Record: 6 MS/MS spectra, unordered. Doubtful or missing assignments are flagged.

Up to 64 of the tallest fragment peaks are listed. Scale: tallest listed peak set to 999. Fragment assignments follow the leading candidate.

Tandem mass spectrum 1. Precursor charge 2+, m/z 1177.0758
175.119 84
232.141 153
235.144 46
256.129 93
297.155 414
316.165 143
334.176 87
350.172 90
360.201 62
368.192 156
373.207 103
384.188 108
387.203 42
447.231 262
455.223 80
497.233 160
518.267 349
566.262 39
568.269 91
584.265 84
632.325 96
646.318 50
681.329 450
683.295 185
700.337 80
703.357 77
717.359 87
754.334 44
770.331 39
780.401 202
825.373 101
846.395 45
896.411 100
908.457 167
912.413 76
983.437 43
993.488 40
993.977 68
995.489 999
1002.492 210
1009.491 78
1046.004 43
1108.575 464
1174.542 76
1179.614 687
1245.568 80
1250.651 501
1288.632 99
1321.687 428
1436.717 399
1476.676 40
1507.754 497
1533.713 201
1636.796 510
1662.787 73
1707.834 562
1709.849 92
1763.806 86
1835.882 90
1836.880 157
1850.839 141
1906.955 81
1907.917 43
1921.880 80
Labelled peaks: y1 175.119, y2 232.141, a2 235.144, internal SPA 256.129, internal PAQ 297.155, internal VYA 334.176, b3 350.172, y3 360.201, internal PAQA 368.192, internal SPAQ 384.188, b4 447.231, internal PAQAE 497.233, b5 518.267, b6 646.318, y6 681.329, b7-NH3 700.337, b7 717.359, y7 780.401, b8 846.395, y8 908.457, y20-H2O^2 993.488, y20-NH3^2 993.977, y9 995.489, y20^2 1002.492, y21^2 1046.004, y10 1108.575, b12 1174.542, y11 1179.614, b13 1245.568, y12 1250.651, y13 1321.687, y14 1436.717, y15 1507.754, y16 1636.796, y17 1707.834, b18 1835.882, b18 isotope 1836.880
Matches:
- VYSPAQAEADAAAISQVYASQGR 0.99
Elemental formula: C101H157N29O36
Source protein: Outer membrane protein assembly factor BamA (bamA, A1B971)
Measured neutral mass: 2352.137 Da

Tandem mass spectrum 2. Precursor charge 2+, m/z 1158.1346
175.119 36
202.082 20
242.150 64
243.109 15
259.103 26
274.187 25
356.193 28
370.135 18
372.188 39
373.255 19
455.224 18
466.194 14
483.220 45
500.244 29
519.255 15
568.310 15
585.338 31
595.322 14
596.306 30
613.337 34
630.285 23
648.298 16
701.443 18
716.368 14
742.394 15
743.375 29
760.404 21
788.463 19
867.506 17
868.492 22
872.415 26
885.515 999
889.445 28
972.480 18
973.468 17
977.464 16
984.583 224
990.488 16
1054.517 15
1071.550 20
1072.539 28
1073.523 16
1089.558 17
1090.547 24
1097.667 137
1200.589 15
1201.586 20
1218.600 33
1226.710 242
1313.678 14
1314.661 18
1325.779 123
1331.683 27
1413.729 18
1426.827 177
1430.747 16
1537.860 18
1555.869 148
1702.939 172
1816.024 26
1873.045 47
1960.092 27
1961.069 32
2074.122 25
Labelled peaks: y1 175.119, internal NS 202.082, b2 242.150, internal QN 243.109, internal NSG 259.103, y2 274.187, b3 356.193, internal NSGL 372.188, y3 373.255, b5-NH3 483.220, b5 500.244, a6 585.338, b6-H2O 595.322, b6-NH3 596.306, b6 613.337, b7-H2O 742.394, b7-NH3 743.375, b7 760.404, y8 788.463, y9-H2O 867.506, y9-NH3 868.492, b8-NH3 872.415, y9 885.515, b8 889.445, b9-H2O 972.480, b9-NH3 973.468, y10 984.583, b9 990.488, b10-H2O 1071.550, b10-NH3 1072.539, b10 1089.558, y11 1097.667, b11-H2O 1200.589, b11-H2O isotope 1201.586, b11 1218.600, y12 1226.710, b12-H2O 1313.678, b12-NH3 1314.661, y13 1325.779, b12 1331.683, b13-NH3 1413.729, y14 1426.827, b13 1430.747, y15-H2O 1537.860, y15 1555.869, y16 1702.939, y17 1816.024, y18 1873.045, y19 1960.092, y20 2074.122
Matches:
- LQNSGLFETVELVPSGGTLVVR 0.70
- QLNSGLFETVELVPSGGTLVVR 0.25
Measured neutral mass: 2314.255 Da

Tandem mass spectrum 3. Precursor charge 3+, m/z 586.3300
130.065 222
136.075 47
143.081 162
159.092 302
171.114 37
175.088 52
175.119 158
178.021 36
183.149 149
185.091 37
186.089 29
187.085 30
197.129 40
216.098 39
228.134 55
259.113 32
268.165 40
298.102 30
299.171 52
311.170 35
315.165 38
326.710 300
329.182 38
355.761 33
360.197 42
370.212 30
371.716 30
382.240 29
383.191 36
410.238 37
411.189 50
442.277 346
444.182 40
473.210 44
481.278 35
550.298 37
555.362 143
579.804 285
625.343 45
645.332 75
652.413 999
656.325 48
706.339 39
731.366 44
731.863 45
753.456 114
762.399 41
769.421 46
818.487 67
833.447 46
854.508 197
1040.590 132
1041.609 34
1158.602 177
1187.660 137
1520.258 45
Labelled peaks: b2 143.081, W immonium 159.092, internal AV 171.114, y1 175.119, internal GAS 216.098, internal AVG 228.134, internal PIG 268.165, b4 299.171, internal VGAS 315.165, y6^2 326.710, internal GASI 329.182, b5 370.212, y4 442.277, y5 555.362, y6 652.413, y7 753.456, y8 854.508, y9 1040.590, y10 1187.660
Matches:
- AAVGASIFWTTPIGPLR 0.99
Elemental formula: C83H129N21O21
Source protein: Outer membrane protein assembly factor BamA (bamA, A1B971)
Measured neutral mass: 1755.968 Da
Likely also present: EGEIVQLITAMPDLAHIAHER [z=4] - y5 625.343, b6 656.325, y6 762.399, y10 1158.602

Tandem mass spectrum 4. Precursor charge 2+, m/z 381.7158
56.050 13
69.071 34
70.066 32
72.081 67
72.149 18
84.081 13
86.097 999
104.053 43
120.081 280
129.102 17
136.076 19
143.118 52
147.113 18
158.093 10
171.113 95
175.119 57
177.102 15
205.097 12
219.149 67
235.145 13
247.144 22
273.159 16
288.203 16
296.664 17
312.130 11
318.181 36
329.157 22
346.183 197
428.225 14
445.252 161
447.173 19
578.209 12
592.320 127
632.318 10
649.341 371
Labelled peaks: V immonium 72.081, L/I immonium 86.097, F immonium 120.081, a2 143.118, y1-NH3 158.093, b2 171.113, y1 175.119, internal GF-CO 177.102, internal GF 205.097, internal FV-CO 219.149, internal FV 247.144, y5^2 296.664, b3 318.181, y3-NH3 329.157, y3 346.183, y4-NH3 428.225, y4 445.252, y5 592.320, y6-NH3 632.318, y6 649.341
Matches:
- IGFVGNR 0.99
Elemental formula: C34H55N11O9
Source protein: Outer membrane protein assembly factor BamA (bamA, A1B971)
Measured neutral mass: 761.417 Da

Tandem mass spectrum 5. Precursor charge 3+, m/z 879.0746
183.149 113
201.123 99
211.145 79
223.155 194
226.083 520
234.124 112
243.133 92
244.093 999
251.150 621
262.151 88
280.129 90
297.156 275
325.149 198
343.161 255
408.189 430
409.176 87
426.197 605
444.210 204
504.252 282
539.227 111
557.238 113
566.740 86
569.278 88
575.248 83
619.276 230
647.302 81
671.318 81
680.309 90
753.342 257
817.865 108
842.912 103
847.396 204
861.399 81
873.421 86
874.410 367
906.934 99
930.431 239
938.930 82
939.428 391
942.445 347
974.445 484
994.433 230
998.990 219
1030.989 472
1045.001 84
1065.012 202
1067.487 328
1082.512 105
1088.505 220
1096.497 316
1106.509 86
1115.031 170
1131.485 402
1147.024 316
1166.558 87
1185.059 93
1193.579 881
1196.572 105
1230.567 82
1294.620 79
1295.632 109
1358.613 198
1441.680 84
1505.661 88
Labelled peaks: internal VT 201.123, b2-H2O 226.083, internal EL 243.133, b2 244.093, y2 262.151, b3-H2O 325.149, b3 343.161, b4-H2O 426.197, b4 444.210, y4 504.252, b5-H2O 557.238, b5 575.248, y5 619.276, y13^2 753.342, y14^2 817.865, y7 847.396, y15^2 874.410, y16-CH4SO^2 906.934, y8-CH4SO 930.431, y16^2 938.930, b17-H2O^2 942.445, y17^2 974.445, y8 994.433, y18-CH4SO^2 998.990, y18^2 1030.989, y9-CH4SO 1067.487, y19^2 1096.497, y20-CH4SO^2 1115.031, y9 1131.485, y20^2 1147.024, y10-CH4SO 1166.558, y21^2 1196.572, y10 1230.567, y12-CH4SO 1294.620, y12-CH4SO isotope 1295.632, y12 1358.613, y13-CH4SO 1441.680, y13 1505.661
Matches:
- ENVTMLAELEFGAVHM(+15.99)LDDQNSR 0.99
Elemental formula: C110H175N31O40S2
Source protein: Outer membrane protein assembly factor BamA (bamA, A1B971)
Measured neutral mass: 2634.202 Da

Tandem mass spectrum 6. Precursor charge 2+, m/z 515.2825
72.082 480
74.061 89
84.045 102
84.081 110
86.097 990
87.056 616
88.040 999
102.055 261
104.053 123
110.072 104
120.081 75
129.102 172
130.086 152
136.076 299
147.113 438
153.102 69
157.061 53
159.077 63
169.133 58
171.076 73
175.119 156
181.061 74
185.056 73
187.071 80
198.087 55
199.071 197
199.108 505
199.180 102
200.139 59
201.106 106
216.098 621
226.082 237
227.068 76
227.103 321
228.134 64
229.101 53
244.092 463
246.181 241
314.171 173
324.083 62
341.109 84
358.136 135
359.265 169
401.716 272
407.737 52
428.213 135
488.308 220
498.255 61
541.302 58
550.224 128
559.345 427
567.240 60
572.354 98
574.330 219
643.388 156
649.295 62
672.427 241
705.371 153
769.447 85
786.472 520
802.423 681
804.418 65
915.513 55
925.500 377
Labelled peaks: V immonium 72.082, E-H2O immonium 84.045, K-NH3 immonium 84.081, L/I immonium 86.097, a1 87.056, E immonium 102.055, y1-H2O 129.102, y1-NH3 130.086, y1 147.113, internal NL-CO 200.139, a2 216.098, b2-H2O 226.082, b2-NH3 227.068, internal NL 228.134, b2 244.092, y2 246.181, internal LAE 314.171, b3-NH3 341.109, b3 358.136, y3 359.265, internal ENLA 428.213, y4 488.308, y5 559.345, y6 672.427, y7-NH3 769.447, y7 786.472, y8 915.513
Matches:
- NENLAEIVK 0.99
Elemental formula: C44H76N12O16
Source protein: Outer membrane protein assembly factor BamA (bamA, A1B971)
Measured neutral mass: 1028.550 Da

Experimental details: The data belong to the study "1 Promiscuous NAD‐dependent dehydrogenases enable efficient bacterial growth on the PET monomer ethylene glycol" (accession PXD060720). Species of origin: Paracoccus denitrificans SD1. Conditions of this sample: material: cells. The protease here was trypsin. Note that the data were acquired on Orbitrap Exploris 480 with HCD fragmentation.